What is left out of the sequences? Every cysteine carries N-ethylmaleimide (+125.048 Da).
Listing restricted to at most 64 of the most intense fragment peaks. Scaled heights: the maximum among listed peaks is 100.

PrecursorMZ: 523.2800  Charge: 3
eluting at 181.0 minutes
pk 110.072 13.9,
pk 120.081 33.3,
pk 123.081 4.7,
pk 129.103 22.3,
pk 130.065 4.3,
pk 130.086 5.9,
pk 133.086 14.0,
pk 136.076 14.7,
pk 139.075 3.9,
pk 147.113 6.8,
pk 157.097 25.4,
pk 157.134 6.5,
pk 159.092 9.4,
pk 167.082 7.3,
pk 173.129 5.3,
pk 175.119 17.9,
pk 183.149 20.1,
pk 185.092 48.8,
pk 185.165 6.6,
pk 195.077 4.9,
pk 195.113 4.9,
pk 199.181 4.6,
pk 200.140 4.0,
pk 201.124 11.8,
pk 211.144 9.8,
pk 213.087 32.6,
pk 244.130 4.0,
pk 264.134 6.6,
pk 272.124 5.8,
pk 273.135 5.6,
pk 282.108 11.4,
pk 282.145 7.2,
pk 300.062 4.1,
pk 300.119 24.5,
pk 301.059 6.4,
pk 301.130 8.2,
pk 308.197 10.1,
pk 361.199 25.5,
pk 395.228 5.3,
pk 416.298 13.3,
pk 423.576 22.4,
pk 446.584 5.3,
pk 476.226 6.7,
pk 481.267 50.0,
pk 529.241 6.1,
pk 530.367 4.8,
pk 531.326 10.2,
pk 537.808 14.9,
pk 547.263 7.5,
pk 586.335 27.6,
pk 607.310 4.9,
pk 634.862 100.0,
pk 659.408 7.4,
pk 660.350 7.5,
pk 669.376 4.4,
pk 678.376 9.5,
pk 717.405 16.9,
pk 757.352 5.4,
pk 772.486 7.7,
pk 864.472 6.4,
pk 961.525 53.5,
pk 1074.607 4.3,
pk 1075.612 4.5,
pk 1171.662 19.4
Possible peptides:
- DPSPPLPFWDKLR (confidence 99%)
Mods: none; Error: -0.8 ppm; Backbone bonds with an ion: 10 of 12; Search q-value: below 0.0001; Protein's organism: Drosophila melanogaster; Neutral mass: 1566.818 Da
Fragment matches: 120.081 immonium F; 159.092 immonium W; 175.119 y1; 183.149 int. PL-CO; 185.092 a2; 195.077 b2-H2O; 195.113 int. PP; 200.140 y3-NH3++; 211.144 int. PL; 213.087 b2; 244.130 int. DK; 264.134 int. PSP-H2O; 272.124 a3; 282.108 b3-H2O; 282.145 int. PSP; 300.119 b3; 308.197 int. PPL; 395.228 int. SPPL; 416.298 y3; 423.576 y10+++; 481.267 y7++; 531.326 y4; 537.808 y8++; 586.335 y9++; 607.310 b6; 634.862 y10++; 669.376 y11-H2O++; 678.376 y11++; 717.405 y5; 864.472 y6; 961.525 y7; 1074.607 y8; 1075.612 y8 13C; 1171.662 y9

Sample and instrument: The material is from Drosophila melanogaster. Conditions of this sample: strain: S2R+; material: cells; genotype: control knockdown (lacZ dsRNA). Protein digestion was performed with trypsin. MS/MS on Q Exactive Plus, fragmentation by HCD.